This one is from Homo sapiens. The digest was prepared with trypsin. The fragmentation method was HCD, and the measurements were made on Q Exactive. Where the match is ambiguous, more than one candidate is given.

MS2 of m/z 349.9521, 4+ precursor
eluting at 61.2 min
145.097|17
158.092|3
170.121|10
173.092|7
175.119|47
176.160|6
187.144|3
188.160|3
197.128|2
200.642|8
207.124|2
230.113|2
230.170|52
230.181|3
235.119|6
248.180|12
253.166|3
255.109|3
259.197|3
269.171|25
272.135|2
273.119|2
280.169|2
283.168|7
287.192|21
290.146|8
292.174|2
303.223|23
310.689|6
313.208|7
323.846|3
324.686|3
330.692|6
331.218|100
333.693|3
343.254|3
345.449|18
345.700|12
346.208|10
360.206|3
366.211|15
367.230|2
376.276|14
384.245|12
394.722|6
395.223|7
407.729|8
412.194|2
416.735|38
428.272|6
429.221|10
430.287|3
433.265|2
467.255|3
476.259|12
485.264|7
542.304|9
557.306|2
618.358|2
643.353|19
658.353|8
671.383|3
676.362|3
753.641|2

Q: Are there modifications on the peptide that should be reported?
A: Yes, the peptide bears a TMT 6/10/11-plex tag on the N-terminus.

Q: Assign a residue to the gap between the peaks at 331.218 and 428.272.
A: The spacing of 97.054 matches proline (P), whose residue mass is 97.053.

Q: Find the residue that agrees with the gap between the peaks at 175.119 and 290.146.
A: Gap of 115.027 observed, consistent with residue mass 115.027 for aspartate (D).

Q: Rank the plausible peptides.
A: [TMT6plex]-TPHTATLRDR [almost certain]

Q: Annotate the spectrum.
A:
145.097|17 [int(TA-28)]
158.092|3 [y1-17]
170.121|10 [?]
173.092|7 [int(TA)]
175.119|47 [y1]
176.160|6 [?]
187.144|3 [?]
188.160|3 [?]
197.128|2 [?]
200.642|8 [?]
207.124|2 [int(PH-28)]
230.113|2 [?]
230.170|52 [tag ion]
230.181|3 [?]
235.119|6 [int(PH)]
248.180|12 [?]
253.166|3 [?]
255.109|3 [?]
259.197|3 [?]
269.171|25 [?]
272.135|2 [y2-18]
273.119|2 [y2-17]
280.169|2 [y4^2+]
283.168|7 [b3^2+]
287.192|21 [?]
290.146|8 [y2]
292.174|2 [?]
303.223|23 [a1]
310.689|6 [?]
313.208|7 [?]
323.846|3 [y8^3+]
324.686|3 [b4-18^2+]
330.692|6 [y5^2+]
331.218|100 [b1]
333.693|3 [b4^2+]
343.254|3 [?]
345.449|18 [p-18^4+]
345.700|12 [p-18^4+ M+1]
346.208|10 [?]
360.206|3 [b5-18^2+]
366.211|15 [y6^2+]
367.230|2 [?]
376.276|14 [?]
384.245|12 [?]
394.722|6 [?]
395.223|7 [?]
407.729|8 [y7-18^2+]
412.194|2 [?]
416.735|38 [y7^2+]
428.272|6 [b2]
429.221|10 [y3-17]
430.287|3 [?]
433.265|2 [?]
467.255|3 [?]
476.259|12 [y8-18^2+]
485.264|7 [y8^2+]
542.304|9 [y4-17]
557.306|2 [?]
618.358|2 [?]
643.353|19 [y5-17]
658.353|8 [?]
671.383|3 [?]
676.362|3 [?]
753.641|2 [?]

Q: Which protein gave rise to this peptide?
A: Glycine--tRNA ligase (GARS1, P41250), residues 680 to 689.

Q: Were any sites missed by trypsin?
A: 1 (after R8).

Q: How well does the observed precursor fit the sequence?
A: We calculate m/z 349.9519, so the error is +0.5 ppm.

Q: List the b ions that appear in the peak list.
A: b1, b2, b3 and b4.